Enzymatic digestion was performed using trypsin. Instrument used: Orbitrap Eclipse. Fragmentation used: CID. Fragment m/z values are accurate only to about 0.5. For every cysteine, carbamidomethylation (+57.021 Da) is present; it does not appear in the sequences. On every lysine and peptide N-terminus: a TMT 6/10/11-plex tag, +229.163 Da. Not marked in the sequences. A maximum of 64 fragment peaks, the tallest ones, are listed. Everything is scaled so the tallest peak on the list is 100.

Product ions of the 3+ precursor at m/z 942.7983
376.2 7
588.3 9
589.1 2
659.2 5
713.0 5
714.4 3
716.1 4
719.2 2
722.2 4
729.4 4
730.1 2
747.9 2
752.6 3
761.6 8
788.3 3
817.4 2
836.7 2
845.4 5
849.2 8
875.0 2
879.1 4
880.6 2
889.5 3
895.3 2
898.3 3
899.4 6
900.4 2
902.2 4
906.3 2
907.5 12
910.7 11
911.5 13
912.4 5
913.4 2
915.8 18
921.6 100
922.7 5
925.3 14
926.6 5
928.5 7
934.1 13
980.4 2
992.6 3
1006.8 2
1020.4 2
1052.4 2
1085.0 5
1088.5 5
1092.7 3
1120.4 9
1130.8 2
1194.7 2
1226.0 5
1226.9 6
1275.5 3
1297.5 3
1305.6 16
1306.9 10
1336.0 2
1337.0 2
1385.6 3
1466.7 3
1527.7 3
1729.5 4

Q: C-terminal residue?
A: Lysine [K].

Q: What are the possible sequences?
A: TLAQAMM(+15.99)YTQHPEQYEAPDK
Match confidence: good
Runners-up: TLAQAM(+15.99)MYTQHPEQYEAPDK (speculative)

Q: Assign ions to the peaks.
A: y(1)+ 376.2, y(3)+ 588.3, y(4)+ 659.2, y(5)+ 788.3, y(9)+ 1305.6, y(16)++ 1092.7, b(5)+ 714.4, b(6)+ 845.4, b(7)+ 992.6, b(11)++ 761.6, b(17)++ 1120.4, b(19)++ 1226.0, a(6)+ 817.4

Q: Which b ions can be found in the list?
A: b5, b6, b7, b11, b17 and b19.